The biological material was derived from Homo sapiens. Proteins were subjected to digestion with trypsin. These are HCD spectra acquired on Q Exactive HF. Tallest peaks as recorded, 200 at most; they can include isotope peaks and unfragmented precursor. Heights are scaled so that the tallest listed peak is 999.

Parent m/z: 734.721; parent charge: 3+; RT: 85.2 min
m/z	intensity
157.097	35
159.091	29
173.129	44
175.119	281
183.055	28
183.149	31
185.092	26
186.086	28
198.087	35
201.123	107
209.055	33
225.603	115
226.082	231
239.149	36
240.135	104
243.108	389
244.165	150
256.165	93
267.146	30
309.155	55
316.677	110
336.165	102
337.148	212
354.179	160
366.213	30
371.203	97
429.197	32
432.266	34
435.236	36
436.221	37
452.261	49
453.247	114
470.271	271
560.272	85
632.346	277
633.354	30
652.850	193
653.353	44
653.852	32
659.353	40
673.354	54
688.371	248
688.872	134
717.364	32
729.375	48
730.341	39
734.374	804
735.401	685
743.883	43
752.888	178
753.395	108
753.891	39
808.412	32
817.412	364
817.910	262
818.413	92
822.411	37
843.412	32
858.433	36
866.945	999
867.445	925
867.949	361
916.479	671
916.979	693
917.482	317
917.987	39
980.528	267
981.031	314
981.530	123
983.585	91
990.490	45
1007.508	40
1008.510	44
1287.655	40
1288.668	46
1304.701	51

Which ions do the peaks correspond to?
866.945 [y15++], 867.445 [y15++ iso1], 916.979 [y16++ iso1], 916.479 [y16++], 243.108 [b2], 817.412 [y14++], 867.949 [y15++ iso2], 917.482 [y16++ iso2], 981.031 [y17++ iso1], 175.119 [y1], 632.346 [y5], 470.271 [b4], 980.528 [y17++], 817.910 [y14++ iso1], 688.371 [y12++], 226.082 [b2-NH3], 652.850 [y11++], 752.888 [y13++], 354.179 [b3-NH3], 688.872 [y12++ iso1], 981.530 [y17++ iso2], 453.247 [b4-NH3], 316.677 [y5++], 753.395 [y13++ iso1], 201.123 [internal SI], 371.203 [b3], 818.413 [y14++ iso2], 673.354 [internal PSIFLD], 1304.701 [y11], 452.261 [b4-H2O], 1288.668 [y11-NH3 iso1], 990.490 [y8-NH3], 653.353 [y11++ iso1], 173.129 [internal SI-CO], 743.883 [y13-H2O++], 1287.655 [y11-NH3], 753.891 [y13++ iso2], 730.341 [y6-NH3], 917.987 [y16++ iso3], 858.433 [y15-NH3++], 157.097 [internal PS-CO], 432.266 [y3], 653.852 [y11++ iso2], 808.412 [y14-H2O++], 429.197 [internal VEEA], 633.354 [y5 iso1], 185.092 [internal PS]

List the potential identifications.
- NQKVVEEAPSIFLDAETRR | firm